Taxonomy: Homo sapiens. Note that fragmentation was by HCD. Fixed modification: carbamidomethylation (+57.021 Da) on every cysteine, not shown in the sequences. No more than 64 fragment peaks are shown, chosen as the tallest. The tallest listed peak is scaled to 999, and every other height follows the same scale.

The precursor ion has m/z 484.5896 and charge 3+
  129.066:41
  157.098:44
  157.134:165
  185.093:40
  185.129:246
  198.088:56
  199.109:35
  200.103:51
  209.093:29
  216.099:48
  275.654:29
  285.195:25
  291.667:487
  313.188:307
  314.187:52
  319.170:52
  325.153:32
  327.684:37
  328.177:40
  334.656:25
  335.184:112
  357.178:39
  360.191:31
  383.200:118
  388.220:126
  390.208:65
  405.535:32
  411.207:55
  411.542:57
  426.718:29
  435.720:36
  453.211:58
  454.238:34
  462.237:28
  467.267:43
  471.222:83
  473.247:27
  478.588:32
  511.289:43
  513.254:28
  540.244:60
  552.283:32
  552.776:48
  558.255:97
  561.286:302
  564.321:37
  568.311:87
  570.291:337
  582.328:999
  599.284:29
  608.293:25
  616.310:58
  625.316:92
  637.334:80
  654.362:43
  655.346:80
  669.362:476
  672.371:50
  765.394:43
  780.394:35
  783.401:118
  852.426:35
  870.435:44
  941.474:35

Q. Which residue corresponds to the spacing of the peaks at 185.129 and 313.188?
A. The spacing comes out at 128.059. That corresponds to glutamine (Q), residue mass 128.059.

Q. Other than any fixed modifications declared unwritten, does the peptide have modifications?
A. None to report.

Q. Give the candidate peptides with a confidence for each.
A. LAQPTGSQSPPPGSK (99%)

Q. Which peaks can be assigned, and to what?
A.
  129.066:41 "?"
  157.098:44 "int. SP-CO"
  157.134:165 "a2"
  185.093:40 "int. SP"
  185.129:246 "b2"
  198.088:56 "int. SQ-H2O"
  199.109:35 "int. PT"
  200.103:51 "int. AQ"
  209.093:29 "?"
  216.099:48 "int. SQ"
  275.654:29 "?"
  285.195:25 "a3"
  291.667:487 "y6^2"
  313.188:307 "b3"
  314.187:52 "?"
  319.170:52 "?"
  325.153:32 "?"
  327.684:37 "?"
  328.177:40 "?"
  334.656:25 "?"
  335.184:112 "y7^2"
  357.178:39 "?"
  360.191:31 "?"
  383.200:118 "?"
  388.220:126 "y4"
  390.208:65 "y8-H2O^2"
  405.535:32 "?"
  411.207:55 "?"
  411.542:57 "?"
  426.718:29 "?"
  435.720:36 "?"
  453.211:58 "?"
  454.238:34 "?"
  462.237:28 "y10-H2O^2"
  467.267:43 "y5-H2O"
  471.222:83 "int. PTGSQ"
  473.247:27 "?"
  478.588:32 "p-H2O^3"
  511.289:43 "b5"
  513.254:28 "y11-NH3^2"
  540.244:60 "?"
  552.283:32 "?"
  552.776:48 "?"
  558.255:97 "int. PTGSQS"
  561.286:302 "y12-H2O^2"
  564.321:37 "y6-H2O"
  568.311:87 "b6"
  570.291:337 "y12^2"
  582.328:999 "y6"
  599.284:29 "?"
  608.293:25 "?"
  616.310:58 "?"
  625.316:92 "y13-H2O^2"
  637.334:80 "b7-H2O"
  654.362:43 "?"
  655.346:80 "b7"
  669.362:476 "y7"
  672.371:50 "?"
  765.394:43 "b8-H2O"
  780.394:35 "y8-NH3"
  783.401:118 "b8"
  852.426:35 "b9-H2O"
  870.435:44 "b9"
  941.474:35 "y10"

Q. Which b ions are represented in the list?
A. b2, b3, b5, b6, b7, b8 and b9.

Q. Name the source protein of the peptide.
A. FAST kinase domain-containing protein 4 (TBRG4, Q969Z0), residues 545 to 559.

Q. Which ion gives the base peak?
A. Ion y6 is the peak at m/z 582.328: the last 6 residues (PPPGSK), charge 1+.